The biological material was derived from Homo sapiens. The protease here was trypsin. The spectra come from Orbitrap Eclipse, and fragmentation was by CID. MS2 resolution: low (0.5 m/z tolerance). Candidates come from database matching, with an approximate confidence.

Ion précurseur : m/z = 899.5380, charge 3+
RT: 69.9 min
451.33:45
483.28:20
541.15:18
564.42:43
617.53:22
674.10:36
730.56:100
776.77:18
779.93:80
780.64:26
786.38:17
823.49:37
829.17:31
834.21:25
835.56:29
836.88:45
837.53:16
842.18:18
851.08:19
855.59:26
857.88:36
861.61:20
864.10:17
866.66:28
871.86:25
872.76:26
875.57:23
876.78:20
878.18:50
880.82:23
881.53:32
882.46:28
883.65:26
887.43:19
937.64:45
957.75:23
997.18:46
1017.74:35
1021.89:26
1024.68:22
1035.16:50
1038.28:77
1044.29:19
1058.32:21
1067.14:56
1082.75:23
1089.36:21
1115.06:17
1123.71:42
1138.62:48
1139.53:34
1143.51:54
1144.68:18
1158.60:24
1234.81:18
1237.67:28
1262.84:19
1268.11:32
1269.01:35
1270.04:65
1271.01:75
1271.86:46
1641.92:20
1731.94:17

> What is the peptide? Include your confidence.
1) [+304.2071]-DIK[+304.2071]PGNLLVNSNC[+57.0215]VLK[+304.2071], probability 99%

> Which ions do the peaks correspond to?
b8^2 (730.56); b9^2 (779.93); b14^2 (1067.14); y7 (1138.62); b10^2 (836.88); y1 (451.33); y2 (564.42); b15^2 (1123.71); y4 (823.49); b7^2 (674.10); b13^2 (1017.74); y7 M+1 (1139.53); y8 (1237.67); y13^2 (866.66); b11^2 (880.82); y14^2 (1082.75); b6^2 (617.53); y6 (1024.68); b14-H2O^2 (1058.32); b3^2 (483.28); y13 (1731.94)

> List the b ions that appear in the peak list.
b3, b6, b7, b8, b9, b10, b11, b13, b14 and b15.

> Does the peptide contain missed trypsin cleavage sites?
No.

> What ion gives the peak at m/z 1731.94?
The m/z 1731.94 peak is y13, meaning the last 13 residues (PGNLLVNSNCVLK), charge 1+.

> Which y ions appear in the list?
y1, y2, y4, y6, y7, y8, y13 and y14.